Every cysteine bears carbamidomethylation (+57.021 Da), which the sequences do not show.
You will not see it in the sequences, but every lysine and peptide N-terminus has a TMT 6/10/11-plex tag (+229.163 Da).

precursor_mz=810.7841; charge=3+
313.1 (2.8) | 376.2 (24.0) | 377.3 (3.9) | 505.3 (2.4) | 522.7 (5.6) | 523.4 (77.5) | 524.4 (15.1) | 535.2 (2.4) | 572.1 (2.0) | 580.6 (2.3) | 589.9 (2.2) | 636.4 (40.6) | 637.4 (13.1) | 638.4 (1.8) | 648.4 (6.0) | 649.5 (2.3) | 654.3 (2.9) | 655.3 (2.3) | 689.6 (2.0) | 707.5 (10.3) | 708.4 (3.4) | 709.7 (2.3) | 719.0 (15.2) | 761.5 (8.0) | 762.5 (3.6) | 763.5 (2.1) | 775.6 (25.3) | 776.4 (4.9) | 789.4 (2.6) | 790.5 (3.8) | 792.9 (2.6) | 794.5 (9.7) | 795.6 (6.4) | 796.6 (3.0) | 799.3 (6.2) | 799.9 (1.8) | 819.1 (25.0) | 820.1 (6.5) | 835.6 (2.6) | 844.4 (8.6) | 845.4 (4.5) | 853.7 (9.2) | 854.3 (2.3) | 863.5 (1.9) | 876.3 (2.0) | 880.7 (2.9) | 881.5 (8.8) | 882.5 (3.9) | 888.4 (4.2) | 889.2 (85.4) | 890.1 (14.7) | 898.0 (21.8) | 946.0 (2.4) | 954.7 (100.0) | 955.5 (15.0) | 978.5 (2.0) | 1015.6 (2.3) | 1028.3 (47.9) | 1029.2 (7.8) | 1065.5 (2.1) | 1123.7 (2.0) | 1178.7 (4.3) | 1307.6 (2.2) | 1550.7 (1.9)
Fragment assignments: y1 +K 376.2, y2 +F 523.4, y3 +I 636.4, y4 +A 707.5, y5 +S 794.5, y6 +S 881.5, y8 +EL 1123.7, y13++ 835.6, b3 +AAY 535.2, b4 +L 648.4, b5 +L 761.5, b7 +GC 978.5, b9 +SL 1178.7, b9++ 589.9, b10 +E 1307.6, b10++ 654.3, b11++ +E 719.0, b12++ +L 775.6, b13++ +S 819.1, b15++ +SA 898.0, b16++ +I 954.7, b17++ +F 1028.3, y2-H2O 505.3, b14-H2O++ 853.7, b15-H2O++ 889.2, a6 790.5, y1 iso1 377.3, y2 iso1 524.4, y3 iso1 637.4, b4 iso1 649.5, y4 iso1 708.4, b5 iso1 762.5, y5 iso1 795.6, y6 iso1 882.5
Candidates:
  AAYLLGCSLEELSSAIFK (very high, 99%)
Mods: only the fixed ones; Formula: C105[13C]8H182N22[15N]2O32S; Calculated monoisotopic mass: 2429.3282 Da; Mass error: +0.9 ppm; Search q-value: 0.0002; Observed mass: 2429.330 Da

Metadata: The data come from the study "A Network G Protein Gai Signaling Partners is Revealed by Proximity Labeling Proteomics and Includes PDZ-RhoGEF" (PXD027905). Organism of origin: Homo sapiens. Cleavage enzyme: trypsin. Acquisition details: instrument Orbitrap Fusion, fragmentation CID. Fragments were measured at unit resolution, so match them within 0.5 m/z.